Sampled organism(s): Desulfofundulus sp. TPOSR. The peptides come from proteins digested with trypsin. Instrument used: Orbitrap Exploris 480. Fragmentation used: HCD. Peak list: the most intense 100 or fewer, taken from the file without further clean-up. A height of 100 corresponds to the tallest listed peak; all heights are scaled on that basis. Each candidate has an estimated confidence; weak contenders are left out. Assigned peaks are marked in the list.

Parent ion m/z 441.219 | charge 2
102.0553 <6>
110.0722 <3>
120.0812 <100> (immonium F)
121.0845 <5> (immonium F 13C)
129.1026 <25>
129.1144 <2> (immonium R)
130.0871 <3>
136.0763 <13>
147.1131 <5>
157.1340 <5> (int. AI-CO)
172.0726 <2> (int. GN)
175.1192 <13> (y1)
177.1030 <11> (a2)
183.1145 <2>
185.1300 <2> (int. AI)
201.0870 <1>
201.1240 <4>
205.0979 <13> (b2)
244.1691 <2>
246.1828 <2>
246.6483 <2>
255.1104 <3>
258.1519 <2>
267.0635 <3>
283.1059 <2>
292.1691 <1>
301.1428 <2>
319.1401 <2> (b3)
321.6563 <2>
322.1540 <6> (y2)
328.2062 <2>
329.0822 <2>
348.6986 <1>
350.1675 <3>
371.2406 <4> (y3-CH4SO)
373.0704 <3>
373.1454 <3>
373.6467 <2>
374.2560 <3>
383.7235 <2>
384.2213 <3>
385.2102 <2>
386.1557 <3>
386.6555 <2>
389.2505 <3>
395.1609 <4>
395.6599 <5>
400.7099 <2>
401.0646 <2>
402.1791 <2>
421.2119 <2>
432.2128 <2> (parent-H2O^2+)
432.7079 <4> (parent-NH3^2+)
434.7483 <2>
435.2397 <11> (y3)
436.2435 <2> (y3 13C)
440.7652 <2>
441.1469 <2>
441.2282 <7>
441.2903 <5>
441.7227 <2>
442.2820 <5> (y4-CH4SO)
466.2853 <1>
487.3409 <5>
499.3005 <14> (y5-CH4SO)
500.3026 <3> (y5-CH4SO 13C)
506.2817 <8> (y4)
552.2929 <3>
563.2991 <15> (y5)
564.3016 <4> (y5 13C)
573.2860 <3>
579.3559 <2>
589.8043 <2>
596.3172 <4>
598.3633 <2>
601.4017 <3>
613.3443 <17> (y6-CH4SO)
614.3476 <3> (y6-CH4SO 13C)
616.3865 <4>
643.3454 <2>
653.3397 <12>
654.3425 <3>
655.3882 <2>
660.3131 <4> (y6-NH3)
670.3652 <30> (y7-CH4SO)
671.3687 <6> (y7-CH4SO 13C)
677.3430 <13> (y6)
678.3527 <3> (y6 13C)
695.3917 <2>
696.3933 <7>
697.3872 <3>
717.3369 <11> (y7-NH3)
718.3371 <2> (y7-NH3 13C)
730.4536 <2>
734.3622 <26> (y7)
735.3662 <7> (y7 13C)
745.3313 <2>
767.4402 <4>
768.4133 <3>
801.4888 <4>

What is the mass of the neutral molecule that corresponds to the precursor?
Evaluating 2 × (m/z − 1.00728) gives 880.423 Da.

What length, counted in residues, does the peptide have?
8 residues.

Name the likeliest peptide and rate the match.
  FGNGAIM(+15.99)R 99%

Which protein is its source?
Protein RecA (recA, A0A1M6F0C9, Desulfofundulus thermosubterraneus), residues 26 to 33.

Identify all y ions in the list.
y1, y2, y3, y4, y5, y6 and y7.

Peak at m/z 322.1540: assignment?
Ion y2 is the peak at m/z 322.1540: the last 2 residues (MR), charge 1+.